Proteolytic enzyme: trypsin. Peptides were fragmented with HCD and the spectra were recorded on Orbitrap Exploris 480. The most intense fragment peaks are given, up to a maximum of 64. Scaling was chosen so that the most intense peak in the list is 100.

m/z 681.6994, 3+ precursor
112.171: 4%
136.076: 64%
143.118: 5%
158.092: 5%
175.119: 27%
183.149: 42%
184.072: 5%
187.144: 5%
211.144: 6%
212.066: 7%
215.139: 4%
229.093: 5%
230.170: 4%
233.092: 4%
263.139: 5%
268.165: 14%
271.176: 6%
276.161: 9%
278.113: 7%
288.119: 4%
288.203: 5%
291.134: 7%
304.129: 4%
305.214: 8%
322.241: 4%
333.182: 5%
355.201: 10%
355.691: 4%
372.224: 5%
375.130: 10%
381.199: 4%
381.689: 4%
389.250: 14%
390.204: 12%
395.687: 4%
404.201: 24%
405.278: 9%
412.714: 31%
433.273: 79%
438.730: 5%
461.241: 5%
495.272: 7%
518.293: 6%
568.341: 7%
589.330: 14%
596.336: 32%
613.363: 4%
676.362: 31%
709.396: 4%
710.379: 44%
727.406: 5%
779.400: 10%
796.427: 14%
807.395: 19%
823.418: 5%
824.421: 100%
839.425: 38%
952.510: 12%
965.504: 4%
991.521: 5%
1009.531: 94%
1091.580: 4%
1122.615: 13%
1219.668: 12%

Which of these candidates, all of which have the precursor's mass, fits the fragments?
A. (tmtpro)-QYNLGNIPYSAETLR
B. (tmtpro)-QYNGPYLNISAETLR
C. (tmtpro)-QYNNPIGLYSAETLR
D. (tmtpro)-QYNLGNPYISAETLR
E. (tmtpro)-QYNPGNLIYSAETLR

Select C ((tmtpro)-QYNNPIGLYSAETLR). The number of matched b and y ions is 10 for A, 9 for B, 16 for C, 11 for D and 12 for E.

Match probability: 99%
Ions assigned: b4 at 824.42 | y9 at 1009.53 | b1 at 433.27 | imm Y at 136.08 | b3 at 710.38 | int. PI-CO at 183.15 | y7 at 839.43 | b2 at 596.34 | y6 at 676.36 | y1 at 175.12 | b4-NH3 at 807.40 | a4 at 796.43 | int. PIG at 268.17 | y3 at 389.25 | y5 at 589.33 | y10 at 1122.62 | y8 at 952.51 | y11 at 1219.67 | a1 at 405.28 | cleaved tag at 305.21 | int. YN at 278.11 | a2 at 568.34 | y2-NH3 at 271.18 | int. PI at 211.14 | y4 at 518.29 | y1-NH3 at 158.09 | y9-H2O at 991.52 | y2 at 288.20 | y3-NH3 at 372.22 | int. TL-CO at 187.14 | int. NN at 229.09 | int. SAE at 288.12 | int. TL at 215.14 | b7 at 1091.58